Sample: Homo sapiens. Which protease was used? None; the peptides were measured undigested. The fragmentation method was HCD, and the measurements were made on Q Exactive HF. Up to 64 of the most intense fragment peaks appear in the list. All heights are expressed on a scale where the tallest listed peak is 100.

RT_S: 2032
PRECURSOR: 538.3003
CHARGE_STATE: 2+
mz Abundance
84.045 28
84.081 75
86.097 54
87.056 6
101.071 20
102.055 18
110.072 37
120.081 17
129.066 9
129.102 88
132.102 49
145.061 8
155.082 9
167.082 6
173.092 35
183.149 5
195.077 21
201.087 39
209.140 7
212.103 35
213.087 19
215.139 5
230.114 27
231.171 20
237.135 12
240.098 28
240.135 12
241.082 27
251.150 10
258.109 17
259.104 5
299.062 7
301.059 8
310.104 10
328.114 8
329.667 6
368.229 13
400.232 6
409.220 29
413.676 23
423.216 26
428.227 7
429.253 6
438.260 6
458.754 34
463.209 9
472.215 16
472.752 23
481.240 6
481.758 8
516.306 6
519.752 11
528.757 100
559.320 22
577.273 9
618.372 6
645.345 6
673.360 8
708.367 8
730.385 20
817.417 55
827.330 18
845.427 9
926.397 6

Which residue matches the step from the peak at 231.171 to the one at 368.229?
Between the peaks lies a gap of 137.058, matching histidine (H), for which the residue mass is 137.059.

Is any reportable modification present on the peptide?
Modifications to report: none.

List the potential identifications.
1. AEEKHLHVL, probability 0.99

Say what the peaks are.
84.045 (E-H2O immonium), 84.081 (K-NH3 immonium), 86.097 (L/I immonium), 102.055 (E immonium), 110.072 (H immonium), 132.102 (y1), 173.092 (a2), 201.087 (b2), 231.171 (y2), 368.229 (y3), 423.216 (b7²⁺), 429.253 (y7-H2O²⁺), 438.260 (y7²⁺), 472.752 (b8²⁺), 516.306 (KHLH internal), 577.273 (b5-H2O), 618.372 (y5), 708.367 (b6), 845.427 (b7)

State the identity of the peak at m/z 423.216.
Ion b7²⁺ is the peak at m/z 423.216: the first 7 residues (AEEKHLH), charge 2+.